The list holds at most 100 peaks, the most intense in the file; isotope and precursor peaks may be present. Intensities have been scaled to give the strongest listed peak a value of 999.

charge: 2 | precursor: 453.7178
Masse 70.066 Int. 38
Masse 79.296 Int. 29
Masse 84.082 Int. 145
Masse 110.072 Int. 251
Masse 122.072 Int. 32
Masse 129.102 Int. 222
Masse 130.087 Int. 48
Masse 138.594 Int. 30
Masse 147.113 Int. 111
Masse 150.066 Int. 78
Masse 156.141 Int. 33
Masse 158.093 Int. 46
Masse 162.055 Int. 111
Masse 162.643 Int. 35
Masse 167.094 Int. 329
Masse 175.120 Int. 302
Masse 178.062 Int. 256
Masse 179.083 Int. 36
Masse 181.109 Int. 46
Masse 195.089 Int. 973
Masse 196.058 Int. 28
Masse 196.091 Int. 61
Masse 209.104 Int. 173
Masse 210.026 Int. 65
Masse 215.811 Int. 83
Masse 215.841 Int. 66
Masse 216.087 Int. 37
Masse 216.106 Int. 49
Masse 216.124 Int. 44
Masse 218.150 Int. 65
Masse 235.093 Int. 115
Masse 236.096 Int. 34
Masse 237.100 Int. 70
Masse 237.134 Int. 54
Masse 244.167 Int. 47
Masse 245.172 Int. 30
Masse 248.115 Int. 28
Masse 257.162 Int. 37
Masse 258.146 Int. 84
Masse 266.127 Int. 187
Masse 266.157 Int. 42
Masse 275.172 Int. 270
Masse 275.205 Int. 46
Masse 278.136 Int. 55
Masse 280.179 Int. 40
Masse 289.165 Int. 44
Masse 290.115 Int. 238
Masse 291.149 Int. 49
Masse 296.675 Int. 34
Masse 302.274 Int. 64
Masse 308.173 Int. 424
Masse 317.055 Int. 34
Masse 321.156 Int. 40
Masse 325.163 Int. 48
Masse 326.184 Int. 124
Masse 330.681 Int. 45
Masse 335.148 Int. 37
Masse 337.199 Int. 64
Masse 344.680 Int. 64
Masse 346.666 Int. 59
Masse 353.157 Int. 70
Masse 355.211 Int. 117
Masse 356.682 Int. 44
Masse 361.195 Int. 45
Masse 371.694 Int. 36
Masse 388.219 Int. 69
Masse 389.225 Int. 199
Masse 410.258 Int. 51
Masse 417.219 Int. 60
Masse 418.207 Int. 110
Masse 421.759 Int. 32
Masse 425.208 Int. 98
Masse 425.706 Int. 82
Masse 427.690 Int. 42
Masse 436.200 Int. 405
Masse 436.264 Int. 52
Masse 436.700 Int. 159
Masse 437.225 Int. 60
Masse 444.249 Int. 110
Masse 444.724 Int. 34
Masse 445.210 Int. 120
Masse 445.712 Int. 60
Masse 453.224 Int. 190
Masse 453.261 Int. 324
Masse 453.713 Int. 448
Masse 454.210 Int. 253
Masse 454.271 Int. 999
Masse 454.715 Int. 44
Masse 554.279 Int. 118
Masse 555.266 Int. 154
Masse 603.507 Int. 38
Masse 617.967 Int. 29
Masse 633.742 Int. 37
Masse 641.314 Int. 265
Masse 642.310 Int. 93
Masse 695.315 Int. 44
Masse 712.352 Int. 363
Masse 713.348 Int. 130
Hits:
1. GHASHQNR [99%]
Modified residues: none | Formula: C35H55N17O12 | Calculated monoisotopic mass: 905.4216 Da | Precursor error: -0.6 ppm | Stretches of unproven order: none
Matched peaks:
175.120  y1
289.165  y2
417.219  y3
554.279  y4
641.314  y5
321.156  y5^2+
712.352  y6
356.682  y6^2+
425.208  y7^2+
195.089  b2
266.127  b3
353.157  b4
158.093  y1-NH3
695.315  y6-NH3
248.115  b3-H2O
335.148  b4-H2O
167.094  a2
325.163  a4
445.210  parent-NH3^2+
110.072  H immonium
196.091  b2 iso1
425.706  y7^2+ iso1
445.712  parent-NH3^2+ iso1

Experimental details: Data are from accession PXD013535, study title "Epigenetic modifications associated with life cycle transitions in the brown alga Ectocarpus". Source species: Ectocarpus siliculosus. Recorded for this sample: strain: Ec32; material: histones from isolated nuclei; extract: acid-extracted histones, SDS-PAGE gel band, protease digest. Proteins were digested with trypsin. The mass spectrometer used was Q Exactive HF-X, with HCD as the fragmentation method.